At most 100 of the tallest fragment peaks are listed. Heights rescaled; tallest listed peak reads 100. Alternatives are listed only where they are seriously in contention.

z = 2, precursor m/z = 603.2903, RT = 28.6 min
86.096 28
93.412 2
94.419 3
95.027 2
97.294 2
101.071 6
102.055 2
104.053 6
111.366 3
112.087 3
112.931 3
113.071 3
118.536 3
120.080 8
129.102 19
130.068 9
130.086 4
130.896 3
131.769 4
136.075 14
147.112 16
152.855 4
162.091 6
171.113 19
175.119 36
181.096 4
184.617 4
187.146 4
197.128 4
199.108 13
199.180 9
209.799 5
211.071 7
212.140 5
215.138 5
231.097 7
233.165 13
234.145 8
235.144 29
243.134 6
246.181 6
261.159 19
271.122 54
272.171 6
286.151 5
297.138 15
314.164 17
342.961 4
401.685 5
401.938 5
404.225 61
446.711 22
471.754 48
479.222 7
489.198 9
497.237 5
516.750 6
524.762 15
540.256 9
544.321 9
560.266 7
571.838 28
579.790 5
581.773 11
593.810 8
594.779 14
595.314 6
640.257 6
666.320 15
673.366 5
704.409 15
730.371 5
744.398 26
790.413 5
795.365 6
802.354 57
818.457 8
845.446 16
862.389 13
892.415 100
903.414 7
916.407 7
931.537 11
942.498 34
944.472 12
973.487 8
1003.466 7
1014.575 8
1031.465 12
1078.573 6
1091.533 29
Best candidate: [Delta:H(2)C(2)]-MRPEFDTQR
Confidence: 70%
Precursor neutral mass: 1204.566 Da
Peak identities: 175.119: y1+ +R, 404.225: y3+ +TQ, 666.320: y5+ +FD, 795.365: y6+ +E, 892.415: y7+ +P, 446.711: y7++, 524.762: y8++ +R, 314.164: b2+ +[Delta:H(2)C(2)]-MR, 540.256: b4+ +PE, 802.354: b6+ +FD, 401.685: b6++, 1031.465: b8+ +TQ, 286.151: y2-NH3+, 297.138: b2-NH3+, 130.068: a1+, 1003.466: a8+, 594.779: precursor-NH3++, 489.198: PEFD internal, 101.071: imm(Q), 102.055: imm(E), 104.053: imm(M), 112.087: imm(R-NH3), 120.080: imm(F)

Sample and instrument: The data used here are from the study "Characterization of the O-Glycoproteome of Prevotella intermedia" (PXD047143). The sample under study is from Prevotella intermedia ATCC 25611 = DSM 20706. Conditions of this sample: strain: ATCC 25611. Proteolysis was carried out with trypsin. Spectra from Orbitrap Fusion Lumos.